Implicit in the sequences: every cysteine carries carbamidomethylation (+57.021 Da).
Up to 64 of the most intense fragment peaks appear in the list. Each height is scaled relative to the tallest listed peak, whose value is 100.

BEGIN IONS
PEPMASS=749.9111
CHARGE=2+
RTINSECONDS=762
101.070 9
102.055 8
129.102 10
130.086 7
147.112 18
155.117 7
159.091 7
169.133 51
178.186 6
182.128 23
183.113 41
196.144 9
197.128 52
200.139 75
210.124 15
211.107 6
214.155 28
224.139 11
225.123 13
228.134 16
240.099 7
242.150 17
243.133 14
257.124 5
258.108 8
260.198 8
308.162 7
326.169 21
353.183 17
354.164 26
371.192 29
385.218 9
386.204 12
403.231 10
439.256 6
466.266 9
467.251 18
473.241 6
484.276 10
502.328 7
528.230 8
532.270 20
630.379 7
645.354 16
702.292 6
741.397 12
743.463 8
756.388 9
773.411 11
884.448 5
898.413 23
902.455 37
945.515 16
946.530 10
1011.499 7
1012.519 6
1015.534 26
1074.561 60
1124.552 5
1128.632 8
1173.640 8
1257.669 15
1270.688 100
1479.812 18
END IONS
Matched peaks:
- y1, 147.112
- y3, 403.231
- y4, 532.270
- y5, 645.354
- y6, 773.411
- y7, 902.455
- y8, 1015.534
- y9, 1128.632
- y10, 1257.669
- b2, 242.150
- b3, 371.192
- b4, 484.276
- y1-H2O, 129.102
- y1-NH3, 130.086
- y3-H2O, 385.218
- y3-NH3, 386.204
- y6-NH3, 756.388
- y7-H2O, 884.448
- b2-H2O, 224.139
- b2-NH3, 225.123
- b3-H2O, 353.183
- b3-NH3, 354.164
- b4-H2O, 466.266
- b4-NH3, 467.251
- a1, 101.070
- a2, 214.155
- precursor-NH3^2, 741.397
- Imm-E, 102.055
ID: QLELLEQIEQQK
Chance of being right: 99%
Mods: none
Monoisotopic mass: 1497.8039 Da
Bonds covered: 9 of 11
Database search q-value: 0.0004
Observed mass: 1497.808 Da

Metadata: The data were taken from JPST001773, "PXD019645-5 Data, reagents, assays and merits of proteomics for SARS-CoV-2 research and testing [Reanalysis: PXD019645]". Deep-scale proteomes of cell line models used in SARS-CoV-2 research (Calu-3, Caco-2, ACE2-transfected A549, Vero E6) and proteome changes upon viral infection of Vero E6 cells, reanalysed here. Protease: trypsin. These spectra were measured on Orbitrap Fusion Lumos.